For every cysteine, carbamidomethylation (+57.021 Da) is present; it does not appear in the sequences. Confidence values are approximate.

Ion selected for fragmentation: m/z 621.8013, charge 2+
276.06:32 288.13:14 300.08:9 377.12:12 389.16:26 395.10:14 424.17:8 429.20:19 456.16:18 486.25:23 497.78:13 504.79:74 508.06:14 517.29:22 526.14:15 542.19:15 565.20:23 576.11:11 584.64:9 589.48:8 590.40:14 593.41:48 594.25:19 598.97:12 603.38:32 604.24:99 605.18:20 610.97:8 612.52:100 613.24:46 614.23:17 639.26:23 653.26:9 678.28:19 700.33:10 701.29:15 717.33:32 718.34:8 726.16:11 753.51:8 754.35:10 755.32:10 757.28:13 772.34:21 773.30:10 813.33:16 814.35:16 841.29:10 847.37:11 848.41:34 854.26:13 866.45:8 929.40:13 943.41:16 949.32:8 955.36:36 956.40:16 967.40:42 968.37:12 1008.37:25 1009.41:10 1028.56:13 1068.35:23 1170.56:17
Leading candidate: SFCMLSQLTR (confidence 0.99)
Chemical formula: C52H87N15O16S2 | Theoretical neutral mass: 1241.5897 Da | Intensity explained: 51% | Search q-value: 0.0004 | Precursor neutral mass: 1241.588 Da
Explained peaks:
  612.52 p-H2O 2+
  604.24 y5
  504.79 y8 2+
  967.40 b8
  848.41 y7
  276.06 y2
  717.33 y6
  389.16 y3
  1008.37 y8
  639.26 b5
  1068.35 b9
  517.29 y4
  605.18 y5 isotope
  526.14 b4
  508.06 b4-H2O
  395.10 b3
  854.26 b7
  968.37 b8 isotope
  377.12 b3-H2O
  726.16 b6
  700.33 y6-NH3
  1009.41 y8 isotope
  718.34 y6 isotope
  949.32 b8-H2O

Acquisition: Conditions of this sample: run type: standard; material: synthetic tryptic peptide pool. The instrument in this experiment was Orbitrap Fusion ETD; ions were fragmented by CID. MS2 resolution: low (0.5 m/z tolerance). Material: synthetic peptides.